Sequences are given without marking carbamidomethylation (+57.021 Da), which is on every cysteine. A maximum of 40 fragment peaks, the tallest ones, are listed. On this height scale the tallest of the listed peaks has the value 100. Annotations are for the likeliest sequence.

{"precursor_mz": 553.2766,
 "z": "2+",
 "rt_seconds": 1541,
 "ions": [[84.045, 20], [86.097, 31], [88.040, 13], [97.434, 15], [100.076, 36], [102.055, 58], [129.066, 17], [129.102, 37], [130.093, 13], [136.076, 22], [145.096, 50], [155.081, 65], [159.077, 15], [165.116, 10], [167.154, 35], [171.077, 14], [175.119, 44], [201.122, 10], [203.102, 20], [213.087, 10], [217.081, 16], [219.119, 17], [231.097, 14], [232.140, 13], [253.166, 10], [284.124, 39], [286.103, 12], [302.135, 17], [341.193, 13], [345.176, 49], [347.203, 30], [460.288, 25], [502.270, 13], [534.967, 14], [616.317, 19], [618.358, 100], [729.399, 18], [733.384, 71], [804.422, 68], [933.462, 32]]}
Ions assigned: y6+ 618.36 | y7+ 733.38 | y8+ 804.42 | b2-H2O+ 155.08 | E immonium 102.06 | a2+ 145.10 | y1+ 175.12 | b3-H2O+ 284.12 | y9+ 933.46 | L/I immonium 86.10 | y3+ 347.20 | y4+ 460.29 | internal TE-CO 203.10 | E-H2O immonium 84.05 | b3+ 302.14 | internal GT 159.08 | internal TE 231.10 | D immonium 88.04 | internal TE-H2O 213.09
What it could be:
1. ATEADGTLATR - near certain, 99%
Monoisotopic mass: 1104.5411 Da
Precursor error: -2.2 ppm
From protein: Uncharacterized protein (LOC112288657, A0A2K1JV93)

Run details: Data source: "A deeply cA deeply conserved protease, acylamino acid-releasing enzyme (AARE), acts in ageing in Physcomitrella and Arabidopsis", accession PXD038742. Sample conditions: organism: Physcomitrella patens. The digestion used trypsin. The spectra were recorded on Q Exactive.